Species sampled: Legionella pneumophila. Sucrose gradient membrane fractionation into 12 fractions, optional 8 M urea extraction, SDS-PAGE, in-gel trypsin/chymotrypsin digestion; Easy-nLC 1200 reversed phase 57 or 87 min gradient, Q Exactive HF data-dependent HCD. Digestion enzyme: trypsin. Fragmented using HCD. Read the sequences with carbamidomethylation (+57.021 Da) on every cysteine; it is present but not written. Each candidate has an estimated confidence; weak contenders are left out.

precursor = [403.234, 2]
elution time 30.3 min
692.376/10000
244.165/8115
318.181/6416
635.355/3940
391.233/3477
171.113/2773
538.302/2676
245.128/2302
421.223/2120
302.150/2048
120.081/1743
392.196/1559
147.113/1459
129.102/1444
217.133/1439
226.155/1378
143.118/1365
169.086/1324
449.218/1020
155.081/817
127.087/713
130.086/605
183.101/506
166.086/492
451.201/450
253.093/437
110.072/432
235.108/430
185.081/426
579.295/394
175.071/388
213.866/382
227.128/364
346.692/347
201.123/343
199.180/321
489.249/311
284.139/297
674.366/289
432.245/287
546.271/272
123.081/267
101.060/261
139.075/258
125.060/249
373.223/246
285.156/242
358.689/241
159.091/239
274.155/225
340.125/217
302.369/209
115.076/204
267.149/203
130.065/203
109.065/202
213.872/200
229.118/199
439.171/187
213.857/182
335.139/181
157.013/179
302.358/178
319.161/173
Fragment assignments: 147.113 -> y1 | 244.165 -> y2 | 391.233 -> y3 | 538.302 -> y4 | 635.355 -> y5 | 318.181 -> y5++ | 692.376 -> y6 | 346.692 -> y6++ | 171.113 -> b2 | 129.102 -> y1-H2O | 130.086 -> y1-NH3 | 226.155 -> y2-H2O | 373.223 -> y3-H2O | 143.118 -> a2 | 127.087 -> internal GP-CO | 155.081 -> internal GP | 217.133 -> internal PF-CO | 245.128 -> internal PF | 302.150 -> internal GPF | 392.196 -> internal PFF | 449.218 -> internal GPFF | 489.249 -> internal PFFP | 120.081 -> Imm-F
Peptide candidates:
  IGPFFPK (almost certain)
PTMs: none
Calculated mass: 804.4534 Da
Backbone bonds with an ion: 6 of 6
Observed mass: 804.453 Da
Residues whose order the peaks leave open: none